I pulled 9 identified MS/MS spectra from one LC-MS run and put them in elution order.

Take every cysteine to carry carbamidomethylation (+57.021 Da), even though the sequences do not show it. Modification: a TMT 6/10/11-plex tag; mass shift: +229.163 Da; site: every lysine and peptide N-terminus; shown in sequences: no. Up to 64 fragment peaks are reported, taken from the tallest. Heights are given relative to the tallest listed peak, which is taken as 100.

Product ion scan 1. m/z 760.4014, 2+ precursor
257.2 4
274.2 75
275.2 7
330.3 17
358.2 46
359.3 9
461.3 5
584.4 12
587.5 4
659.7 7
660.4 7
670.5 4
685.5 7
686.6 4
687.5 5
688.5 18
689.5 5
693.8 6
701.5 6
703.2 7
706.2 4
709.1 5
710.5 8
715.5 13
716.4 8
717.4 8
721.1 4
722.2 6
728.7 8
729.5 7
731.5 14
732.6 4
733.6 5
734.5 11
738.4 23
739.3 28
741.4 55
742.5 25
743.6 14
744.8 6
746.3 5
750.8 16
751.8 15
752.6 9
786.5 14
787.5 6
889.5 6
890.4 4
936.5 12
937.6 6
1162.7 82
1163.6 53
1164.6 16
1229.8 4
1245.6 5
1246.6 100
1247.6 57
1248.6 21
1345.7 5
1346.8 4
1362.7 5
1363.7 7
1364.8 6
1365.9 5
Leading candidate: QPETTPTFDVR
How sure: 0.99
Runners-up: none found
Chemical formula: C64[13C]4H107N16[15N]O22
Theoretical neutral mass: 1518.7881 Da
Explained intensity: 55%
Residues the ladder does not order: P2-E3, P6-D9
Matched peaks:
y(2)-NH3 257.2
y(2) 274.2
a(1) 330.3
b(1) 358.2
b(1) iso1 359.3
b(3) 584.4
b(4) 685.5
b(4) iso1 686.6
y(6)-NH3 717.4
y(6) 734.5
b(5) 786.5
b(5) iso1 787.5
y(8) 936.5
y(8) iso1 937.6
y(10) 1162.7
y(10) iso1 1163.6
b(9)-NH3 1229.8
b(9) 1246.6
b(9) iso1 1247.6
b(10) 1345.7
b(10) iso1 1346.8

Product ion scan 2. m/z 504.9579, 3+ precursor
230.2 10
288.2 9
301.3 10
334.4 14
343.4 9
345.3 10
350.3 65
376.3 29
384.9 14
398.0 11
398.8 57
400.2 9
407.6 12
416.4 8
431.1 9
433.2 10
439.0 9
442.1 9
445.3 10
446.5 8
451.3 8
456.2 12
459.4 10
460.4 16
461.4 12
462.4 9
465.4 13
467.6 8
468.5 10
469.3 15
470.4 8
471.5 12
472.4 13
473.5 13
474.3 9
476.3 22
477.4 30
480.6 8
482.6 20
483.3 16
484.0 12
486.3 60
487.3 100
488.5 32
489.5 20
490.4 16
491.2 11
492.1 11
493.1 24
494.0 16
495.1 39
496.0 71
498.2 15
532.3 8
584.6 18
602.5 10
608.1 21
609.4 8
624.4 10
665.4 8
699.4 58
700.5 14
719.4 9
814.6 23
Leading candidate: VALATEPADLQR
How sure: 0.90
Runners-up: none found
Chemical formula: C63[13C]4H114N17[15N]O21
Theoretical neutral mass: 1511.8510 Da
Explained intensity: 21%
Residues the ladder does not order: V1-A4, T5-E6, A8-D9, L10-R12
Matched peaks:
a(1) 301.3
y(6) 2+ 350.3
b(6)-H2O 2+ 398.8
y(3) 416.4
y(8) 2+ 465.4
y(5) 602.5
y(6) 699.4
y(6) iso1 700.5
b(6) 814.6

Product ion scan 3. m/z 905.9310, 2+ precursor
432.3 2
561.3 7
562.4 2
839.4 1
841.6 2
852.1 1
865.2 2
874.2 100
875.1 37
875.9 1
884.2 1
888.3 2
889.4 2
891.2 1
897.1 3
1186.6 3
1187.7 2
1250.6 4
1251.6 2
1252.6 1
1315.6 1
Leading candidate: M(ox)STYLMYDEGLSR
How sure: 0.85
Runners-up: MSTYLM(ox)YDEGLSR (prob. 0.05)
Chemical formula: C75[13C]4H124N17[15N]O26S2
Theoretical neutral mass: 1809.8480 Da
Explained intensity: 11%
Residues the ladder does not order: M1-D8, G10-R13
Matched peaks, taking the likeliest candidate:
y(4) 432.3
y(5) 561.3
y(5) iso1 562.4
precursor-H2O 2+ 897.1
b(8) 1250.6
b(8) iso1 1251.6

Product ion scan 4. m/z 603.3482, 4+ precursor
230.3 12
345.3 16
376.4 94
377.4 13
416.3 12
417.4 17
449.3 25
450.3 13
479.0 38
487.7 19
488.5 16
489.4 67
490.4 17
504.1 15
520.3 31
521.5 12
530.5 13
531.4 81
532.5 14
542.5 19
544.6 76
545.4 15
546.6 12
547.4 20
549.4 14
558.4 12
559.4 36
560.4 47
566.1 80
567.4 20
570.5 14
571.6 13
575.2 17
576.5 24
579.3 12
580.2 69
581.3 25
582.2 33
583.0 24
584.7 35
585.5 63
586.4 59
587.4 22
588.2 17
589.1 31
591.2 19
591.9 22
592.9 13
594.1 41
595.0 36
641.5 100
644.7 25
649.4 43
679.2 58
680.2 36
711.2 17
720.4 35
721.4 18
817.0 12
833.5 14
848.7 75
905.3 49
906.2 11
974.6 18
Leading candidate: GTESSAIVHDVQGNALILK
How sure: 0.90
Runners-up: none found
Chemical formula: C100[13C]8H182N26[15N]2O33
Theoretical neutral mass: 2409.3633 Da
Explained intensity: 18%
Residues the ladder does not order: G1-V8, H9-A15
Matched peaks:
y(1) 376.4
y(1) iso1 377.4
y(2) 489.4
y(2) iso1 490.4
b(9)-H2O 2+ 547.4
b(15) 2+ 848.7
b(16) 2+ 905.3
b(8) 974.6

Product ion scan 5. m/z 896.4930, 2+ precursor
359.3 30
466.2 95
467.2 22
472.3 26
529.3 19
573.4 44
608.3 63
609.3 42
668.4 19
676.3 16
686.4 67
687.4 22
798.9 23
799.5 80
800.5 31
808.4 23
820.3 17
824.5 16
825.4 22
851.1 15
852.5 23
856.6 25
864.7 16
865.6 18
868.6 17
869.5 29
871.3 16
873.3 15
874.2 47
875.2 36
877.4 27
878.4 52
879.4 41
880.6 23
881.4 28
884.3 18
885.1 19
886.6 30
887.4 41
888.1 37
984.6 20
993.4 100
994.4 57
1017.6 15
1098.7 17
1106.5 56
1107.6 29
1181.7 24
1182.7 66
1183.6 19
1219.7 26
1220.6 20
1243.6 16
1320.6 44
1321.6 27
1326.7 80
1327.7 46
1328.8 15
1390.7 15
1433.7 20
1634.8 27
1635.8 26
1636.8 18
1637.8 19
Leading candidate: EITLLGQNIDAYGR
How sure: 0.99
Runners-up: none found
Chemical formula: C76[13C]4H131N20[15N]O25
Theoretical neutral mass: 1790.9730 Da
Explained intensity: 53%
Residues the ladder does not order: I9-D10, A11-R14
Matched peaks:
b(1) 359.3
y(4) 466.2
y(4) iso1 467.2
b(2) 472.3
b(3) 573.4
b(4)-H2O 668.4
y(6)-H2O 676.3
b(4) 686.4
b(4) iso1 687.4
b(5) 799.5
b(5) iso1 800.5
y(7) 808.4
b(6) 856.6
precursor-H2O 2+ 887.4
b(7) 984.6
y(9) 993.4
y(9) iso1 994.4
b(8) 1098.7
y(10) 1106.5
y(10) iso1 1107.6
y(11) 1219.7
y(11) iso1 1220.6
y(12) 1320.6
y(12) iso1 1321.6
b(10) 1326.7
b(10) iso1 1327.7
y(13) 1433.7

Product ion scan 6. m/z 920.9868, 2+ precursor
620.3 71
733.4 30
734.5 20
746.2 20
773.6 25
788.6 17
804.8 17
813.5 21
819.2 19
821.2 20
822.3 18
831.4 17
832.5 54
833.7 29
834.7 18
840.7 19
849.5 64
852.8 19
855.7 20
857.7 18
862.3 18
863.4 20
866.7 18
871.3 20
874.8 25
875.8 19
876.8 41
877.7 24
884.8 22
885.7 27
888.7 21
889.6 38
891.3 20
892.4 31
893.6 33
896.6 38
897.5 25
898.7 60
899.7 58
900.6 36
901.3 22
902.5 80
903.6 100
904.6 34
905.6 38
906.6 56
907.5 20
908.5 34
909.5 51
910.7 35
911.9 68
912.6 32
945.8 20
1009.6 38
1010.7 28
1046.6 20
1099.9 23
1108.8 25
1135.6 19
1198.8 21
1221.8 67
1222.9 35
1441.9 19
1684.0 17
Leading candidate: DCDLVLTSYSLVAR
How sure: 0.90
Runners-up: none found
Chemical formula: C77[13C]4H134N19[15N]O26S
Theoretical neutral mass: 1839.9603 Da
Explained intensity: 26%
Residues the ladder does not order: D1-D3, S8-R14
Matched peaks:
b(3) 620.3
b(4) 733.4
b(5) 832.5
b(5) iso1 833.7
y(8) 896.6
y(8) iso1 897.5
precursor-H2O 2+ 911.9
y(9) 1009.6
y(9) iso1 1010.7
b(7) 1046.6
y(10) 1108.8
y(11) 1221.8
y(11) iso1 1222.9

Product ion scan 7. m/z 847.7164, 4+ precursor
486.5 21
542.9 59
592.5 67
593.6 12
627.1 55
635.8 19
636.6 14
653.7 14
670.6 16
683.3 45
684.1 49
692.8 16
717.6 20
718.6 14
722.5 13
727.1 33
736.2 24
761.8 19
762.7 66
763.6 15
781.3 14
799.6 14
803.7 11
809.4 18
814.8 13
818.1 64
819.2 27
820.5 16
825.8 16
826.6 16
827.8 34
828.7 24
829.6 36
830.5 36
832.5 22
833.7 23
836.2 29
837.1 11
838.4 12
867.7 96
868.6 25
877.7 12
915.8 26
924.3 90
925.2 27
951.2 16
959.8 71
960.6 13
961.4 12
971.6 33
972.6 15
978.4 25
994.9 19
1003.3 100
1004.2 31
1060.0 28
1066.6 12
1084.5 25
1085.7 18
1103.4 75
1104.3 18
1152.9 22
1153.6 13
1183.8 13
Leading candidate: QQLAEDGLVSLSALVNSQGQLVDAPTVHLR
How sure: 0.99
Runners-up: none found
Chemical formula: C144[13C]4H248N41[15N]O48
Theoretical neutral mass: 3386.8361 Da
Explained intensity: 38%
Residues the ladder does not order: Q1-A4, D6-G7, S10-L11, N16-S17, Q18-A24, P25-R30
Matched peaks:
b(4) 670.6
y(13) 2+ 717.6
y(6) 722.5
b(5) 799.6
y(15) 2+ 818.1
y(16) 2+ 867.7
b(15) 2+ 877.7
y(17) 2+ 924.3
y(18) 2+ 959.8
b(7) 971.6
b(7) iso1 972.6
y(19) 2+ 1003.3
b(8)-H2O 1066.6
b(8) 1084.5
b(8) iso1 1085.7
y(21) 2+ 1103.4
y(22) 2+ 1152.9
b(9) 1183.8

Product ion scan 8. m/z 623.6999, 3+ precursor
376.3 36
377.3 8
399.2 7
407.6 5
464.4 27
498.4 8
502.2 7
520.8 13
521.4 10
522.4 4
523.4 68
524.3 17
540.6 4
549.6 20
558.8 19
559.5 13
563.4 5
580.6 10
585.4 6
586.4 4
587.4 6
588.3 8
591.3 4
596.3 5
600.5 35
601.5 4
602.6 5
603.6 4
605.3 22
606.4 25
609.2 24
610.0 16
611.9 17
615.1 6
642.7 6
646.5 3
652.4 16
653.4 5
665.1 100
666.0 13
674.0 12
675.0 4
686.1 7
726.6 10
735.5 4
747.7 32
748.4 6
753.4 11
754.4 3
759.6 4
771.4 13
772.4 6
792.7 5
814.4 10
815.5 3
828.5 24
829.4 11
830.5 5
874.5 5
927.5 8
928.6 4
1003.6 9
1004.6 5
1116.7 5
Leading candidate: GVLFLDELTEFK
How sure: 0.99
Runners-up: none found
Chemical formula: C83[13C]8H143N15[15N]2O24
Theoretical neutral mass: 1868.0701 Da
Explained intensity: 53%
Residues the ladder does not order: G1-L3
Matched peaks:
y(1) 376.3
y(1) iso1 377.3
y(6) 2+ 498.4
y(2) 523.4
y(2) iso1 524.3
b(8) 2+ 558.8
b(9)-H2O 2+ 600.5
b(9) 2+ 609.2
b(4) 646.5
y(3) 652.4
y(3) iso1 653.4
b(10)-H2O 2+ 665.1
b(10) 2+ 674.0
y(9) 2+ 686.1
b(11) 2+ 747.7
y(4) 753.4
y(4) iso1 754.4
b(5) 759.6
b(6) 874.5
b(7) 1003.6
b(7) iso1 1004.6
b(8) 1116.7

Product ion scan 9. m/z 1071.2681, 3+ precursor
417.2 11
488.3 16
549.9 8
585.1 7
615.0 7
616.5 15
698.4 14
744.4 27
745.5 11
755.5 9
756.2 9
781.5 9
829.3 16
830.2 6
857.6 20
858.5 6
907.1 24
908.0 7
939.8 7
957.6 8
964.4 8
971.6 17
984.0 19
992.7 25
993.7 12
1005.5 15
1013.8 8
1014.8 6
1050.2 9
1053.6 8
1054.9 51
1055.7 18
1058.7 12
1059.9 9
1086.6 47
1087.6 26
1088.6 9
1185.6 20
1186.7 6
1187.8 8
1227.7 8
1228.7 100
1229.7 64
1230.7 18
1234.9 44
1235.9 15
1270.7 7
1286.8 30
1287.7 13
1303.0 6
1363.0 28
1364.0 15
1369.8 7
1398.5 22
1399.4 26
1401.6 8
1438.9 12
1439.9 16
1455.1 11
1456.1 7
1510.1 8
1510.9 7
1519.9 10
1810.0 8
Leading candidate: GVAATSLQTGIPIAFGVLTVDNLQQALER
How sure: 0.99
Runners-up: none found
Chemical formula: C140[13C]4H240N37[15N]O44
Theoretical neutral mass: 3210.7815 Da
Explained intensity: 69%
Residues the ladder does not order: G1-Q8, G10-I11, P12-I13, G16-V17, N22-L23, E28-R29
Matched peaks:
y(3) 417.2
y(4) 488.3
b(11) 2+ 615.0
y(5) 616.5
b(6)-H2O 698.4
y(6) 744.4
y(6) iso1 745.5
b(14) 2+ 755.5
b(15) 2+ 829.3
y(7) or b(16) 2+ 857.6
b(17) 2+ 907.1
b(8)-H2O 939.8
b(8) 957.6
y(8) 971.6
y(18) 2+ 992.7
b(20)-H2O 2+ 1054.9
b(9) 1058.7
b(9) iso1 1059.9
y(9) 1086.6
y(9) iso1 1087.6
y(10) 1185.6
y(10) iso1 1186.7
b(11) 1228.7
b(11) iso1 1229.7
b(23) 2+ 1234.9
y(11) 1286.8
y(11) iso1 1287.7
b(25) 2+ 1363.0
b(26) 2+ 1398.5
b(13) 1438.9
b(27) 2+ 1455.1
b(14) 1510.1

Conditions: The sample derives from Synechococcus elongatus PCC 7942 = FACHB-805. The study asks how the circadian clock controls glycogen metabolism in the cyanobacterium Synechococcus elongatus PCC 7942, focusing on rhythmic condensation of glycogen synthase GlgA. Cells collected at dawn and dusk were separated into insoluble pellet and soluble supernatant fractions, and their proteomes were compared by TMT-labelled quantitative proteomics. Digested with trypsin. The instrument in this experiment was Orbitrap Fusion Lumos; ions were fragmented by CID. Fragment tolerance: 0.5 m/z.